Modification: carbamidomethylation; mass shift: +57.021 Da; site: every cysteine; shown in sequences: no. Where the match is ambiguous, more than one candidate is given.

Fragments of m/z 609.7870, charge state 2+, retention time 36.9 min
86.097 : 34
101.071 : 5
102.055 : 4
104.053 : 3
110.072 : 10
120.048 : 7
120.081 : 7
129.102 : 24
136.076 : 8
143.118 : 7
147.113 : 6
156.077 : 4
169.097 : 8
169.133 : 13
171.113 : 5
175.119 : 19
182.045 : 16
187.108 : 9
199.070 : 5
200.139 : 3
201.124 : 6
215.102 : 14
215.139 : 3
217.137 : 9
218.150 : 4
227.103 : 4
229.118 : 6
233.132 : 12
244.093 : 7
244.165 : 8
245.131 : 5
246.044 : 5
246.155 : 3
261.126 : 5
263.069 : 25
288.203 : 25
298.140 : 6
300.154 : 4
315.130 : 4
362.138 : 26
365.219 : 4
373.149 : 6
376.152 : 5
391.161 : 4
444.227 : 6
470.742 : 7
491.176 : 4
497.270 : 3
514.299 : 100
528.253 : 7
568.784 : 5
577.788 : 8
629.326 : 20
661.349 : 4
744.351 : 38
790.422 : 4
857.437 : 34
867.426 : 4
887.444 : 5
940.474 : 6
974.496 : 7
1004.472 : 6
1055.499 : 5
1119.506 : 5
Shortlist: {"VDM[Oxidation]LDDPELR": "99%"}
Modified residues: oxidation on M3
Elemental formula: C50H83N13O20S
Theoretical neutral mass: 1217.5598 Da
Cleavages seen: 8 of 9
Precursor neutral mass: 1217.559 Da
Order not shown by the fragments: P7-E8
Matched peaks: y1 (175.119) | y2 (288.203) | y4 (514.299) | y5 (629.326) | y6 (744.351) | y7 (857.437) | y8 (1004.472) | y9 (1119.506) | b2 (215.102) | b3 (362.138) | y4-NH3 (497.270) | y8-CH4SO (940.474) | y9-CH4SO (1055.499) | b3-CH4SO (298.140) | a2 (187.108) | precursor-CH4SO++ (577.788) | internal LD-CO (201.124) | internal PE (227.103) | internal LD (229.118) | internal M[Oxidation]L-CO (233.132) | internal M[Oxidation]L (261.126) | internal DM[Oxidation] (263.069) | internal DM[Oxidation]L (376.152) | immonium L/I (86.097) | immonium E (102.055) | immonium M (104.053)

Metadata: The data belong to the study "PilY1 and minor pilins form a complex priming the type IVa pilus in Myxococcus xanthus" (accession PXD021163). Sample species: Myxococcus xanthus DK 1622. Sample details: strain: DK1622 derivative. The protease used was trypsin. Acquisition instrument: Q Exactive.